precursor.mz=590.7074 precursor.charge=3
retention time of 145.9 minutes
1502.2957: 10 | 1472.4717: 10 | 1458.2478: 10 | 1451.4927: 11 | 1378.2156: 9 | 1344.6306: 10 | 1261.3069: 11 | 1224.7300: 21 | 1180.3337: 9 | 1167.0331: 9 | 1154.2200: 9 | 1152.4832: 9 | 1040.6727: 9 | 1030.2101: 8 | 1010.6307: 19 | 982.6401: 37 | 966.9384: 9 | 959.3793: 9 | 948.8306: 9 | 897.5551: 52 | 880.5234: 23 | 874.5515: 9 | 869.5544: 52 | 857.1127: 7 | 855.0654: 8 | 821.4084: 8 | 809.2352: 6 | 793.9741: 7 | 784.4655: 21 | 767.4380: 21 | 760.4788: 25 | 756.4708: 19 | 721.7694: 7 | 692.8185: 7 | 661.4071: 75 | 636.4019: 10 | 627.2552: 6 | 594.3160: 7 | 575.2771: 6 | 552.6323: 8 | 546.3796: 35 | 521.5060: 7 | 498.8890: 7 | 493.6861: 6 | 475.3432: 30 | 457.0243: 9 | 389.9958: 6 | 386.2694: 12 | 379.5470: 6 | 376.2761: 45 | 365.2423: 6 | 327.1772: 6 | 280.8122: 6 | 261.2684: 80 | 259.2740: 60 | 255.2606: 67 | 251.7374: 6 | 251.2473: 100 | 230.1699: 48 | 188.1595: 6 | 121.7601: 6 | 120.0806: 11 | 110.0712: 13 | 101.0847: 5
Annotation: y1 = 376.2761, y2 = 475.3432, y3 = 546.3796, y4 = 661.4071, y5 = 760.4788, b1 = 386.2694, b5 = 784.4655, b6 = 897.5551, b7 = 1010.6307, b9 = 1224.7300, b4-17 = 636.4019, b5-17 = 767.4380, b6-17 = 880.5234, a5 = 756.4708, a6 = 869.5544, a7 = 982.6401, tag ion = 230.1699
Top hit: (+229.16)-RPIGMLLVDAVK(+229.16)
P(correct): 0.99
Modifications: a TMT 6/10/11-plex tag on the N-terminus and a TMT 6/10/11-plex tag on K12; Precursor mass error: +0.0 ppm; Matched intensity: 46%

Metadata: Material from Mytilus galloprovincialis was analysed. Conditions of this sample: run type: fraction series; material: gills; mixed conditions: control, solvent control (acetone) and TDCPP 10 µg/L at 7 and 28 days; extract: high pH reversed-phase peptide fraction; fraction: fraction 8. Enzyme used for proteolysis: trypsin. The measurements were made on LTQ Orbitrap Elite.